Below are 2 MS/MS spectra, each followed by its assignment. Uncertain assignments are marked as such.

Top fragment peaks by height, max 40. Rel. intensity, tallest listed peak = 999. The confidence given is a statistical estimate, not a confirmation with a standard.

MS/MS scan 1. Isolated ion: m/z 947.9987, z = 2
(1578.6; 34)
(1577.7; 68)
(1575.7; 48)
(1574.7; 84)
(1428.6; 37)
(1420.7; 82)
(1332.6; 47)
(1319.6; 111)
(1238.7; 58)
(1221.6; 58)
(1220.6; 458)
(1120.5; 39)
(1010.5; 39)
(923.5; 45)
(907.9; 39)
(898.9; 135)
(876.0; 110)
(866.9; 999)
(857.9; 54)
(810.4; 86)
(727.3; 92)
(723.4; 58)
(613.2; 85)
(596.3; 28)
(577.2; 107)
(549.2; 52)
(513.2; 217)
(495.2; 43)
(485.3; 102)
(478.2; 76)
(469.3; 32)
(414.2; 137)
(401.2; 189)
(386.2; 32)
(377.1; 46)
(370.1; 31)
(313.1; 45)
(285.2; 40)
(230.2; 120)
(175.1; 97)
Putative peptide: [TMT6plex]-M[Oxidation]TVPISIT[Phospho]NPDLLR
Assignment confidence: 70%
Other contenders: [TMT6plex]-M[Oxidation]TVPIS[Phospho]ITNPDLLR (30%)
The peaks do not settle the modification site.
Fragment annotation (first sequence): 175.1 y1+, 401.2 y3+, 613.2 y5+, 727.3 y6+, 377.1 b1+, 478.2 b2+, 577.2 b3+, 596.3 y5-NH3+, 810.4 y7-H3PO4+, 923.5 y8-H3PO4+, 1010.5 y9-H3PO4+, 1220.6 y11-H3PO4+, 1319.6 y12-H3PO4+, 1420.7 y13-H3PO4+, 549.2 a3+, 898.9 parent-H3PO4++

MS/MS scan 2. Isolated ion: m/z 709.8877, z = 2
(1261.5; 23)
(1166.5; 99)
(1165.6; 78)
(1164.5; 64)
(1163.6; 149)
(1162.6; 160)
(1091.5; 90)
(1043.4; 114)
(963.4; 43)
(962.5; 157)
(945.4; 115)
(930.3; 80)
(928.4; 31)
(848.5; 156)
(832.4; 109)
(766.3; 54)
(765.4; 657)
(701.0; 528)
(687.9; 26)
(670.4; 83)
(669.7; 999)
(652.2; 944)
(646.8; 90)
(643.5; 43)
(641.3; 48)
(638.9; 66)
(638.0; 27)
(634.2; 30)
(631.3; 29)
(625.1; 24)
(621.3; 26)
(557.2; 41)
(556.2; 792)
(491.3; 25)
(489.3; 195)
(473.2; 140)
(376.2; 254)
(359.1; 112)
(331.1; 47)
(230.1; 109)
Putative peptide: [TMT6plex]-ENT[Phospho]IYLK[TMT6plex]
Assignment confidence: 80%
Other contenders: [TMT6plex]-ENIT[Phospho]YLK[TMT6plex] (15%)
More than one sequence is compatible with the scan.
Fragment annotation (first sequence): 376.2 y1+, 489.3 y2+, 652.2 y3+, 765.4 y4+, 359.1 b1+, 473.2 b2+, 930.3 b5+, 1043.4 b6+, 848.5 y5-H3PO4+, 928.4 y5-H2O+, 962.5 y6-H3PO4+, 556.2 b3-H3PO4+, 832.4 b5-H3PO4+, 945.4 b6-H3PO4+, 331.1 a1+, 701.0 parent-H2O++, 557.2 b3-H3PO4+ iso1, 766.3 y4+ iso1, 963.4 y6-H3PO4+ iso1

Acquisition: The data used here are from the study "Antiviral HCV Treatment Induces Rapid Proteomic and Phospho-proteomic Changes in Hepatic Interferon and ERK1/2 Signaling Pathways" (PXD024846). This one is from Homo sapiens. Lysates reduced, alkylated, methanol/chloroform precipitated, LysC/trypsin digested, TMT10plex labelled, pooled; Fe-NTA phosphopeptide enrichment; nanoLC C18 Orbitrap, SPS-MS3 (HCD) and a second HCD-MS2 ion-trap analysis. The experiment used Orbitrap Fusion as its mass spectrometer. MS2 resolution: low (0.5 m/z tolerance).